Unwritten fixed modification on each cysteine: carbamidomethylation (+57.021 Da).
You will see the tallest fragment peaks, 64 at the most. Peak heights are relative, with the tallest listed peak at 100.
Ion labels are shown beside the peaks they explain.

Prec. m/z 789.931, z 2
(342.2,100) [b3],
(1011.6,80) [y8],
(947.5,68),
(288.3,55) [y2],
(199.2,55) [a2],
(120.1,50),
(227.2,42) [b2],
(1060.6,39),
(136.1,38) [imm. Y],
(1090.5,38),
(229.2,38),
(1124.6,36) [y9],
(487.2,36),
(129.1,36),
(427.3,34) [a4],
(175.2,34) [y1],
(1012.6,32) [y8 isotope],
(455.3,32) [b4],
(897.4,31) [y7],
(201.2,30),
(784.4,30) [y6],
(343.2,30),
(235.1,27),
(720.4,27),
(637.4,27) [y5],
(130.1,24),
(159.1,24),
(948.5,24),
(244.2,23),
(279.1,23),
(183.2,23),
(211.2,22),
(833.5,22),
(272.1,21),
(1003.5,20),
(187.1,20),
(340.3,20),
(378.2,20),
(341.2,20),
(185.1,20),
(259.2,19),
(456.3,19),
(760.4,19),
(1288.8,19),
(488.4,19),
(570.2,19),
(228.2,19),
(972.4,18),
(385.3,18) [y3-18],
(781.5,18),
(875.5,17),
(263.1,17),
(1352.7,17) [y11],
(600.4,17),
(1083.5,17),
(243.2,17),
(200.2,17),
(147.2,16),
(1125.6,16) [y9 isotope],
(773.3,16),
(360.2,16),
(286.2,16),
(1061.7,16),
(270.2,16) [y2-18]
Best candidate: ILDLINLM[+15.9949]AYDLR
Match probability: 99%
PTMs: oxidation on M8
Molecular formula: C71H119N17O21S
Explained intensity: 39%
Bonds covered: 9 of 12
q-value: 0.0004
Measured neutral mass: 1577.847 Da
Order not shown by the fragments: A9-D11

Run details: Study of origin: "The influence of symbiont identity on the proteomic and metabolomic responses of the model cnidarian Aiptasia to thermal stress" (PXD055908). The sample was taken from Exaiptasia diaphana. Sample details: material: host tissue fraction (symbionts removed). Digestion: trypsin. Acquisition details: instrument Orbitrap Fusion Lumos, fragmentation HCD. Expect fragment mass errors of up to 0.5 m/z.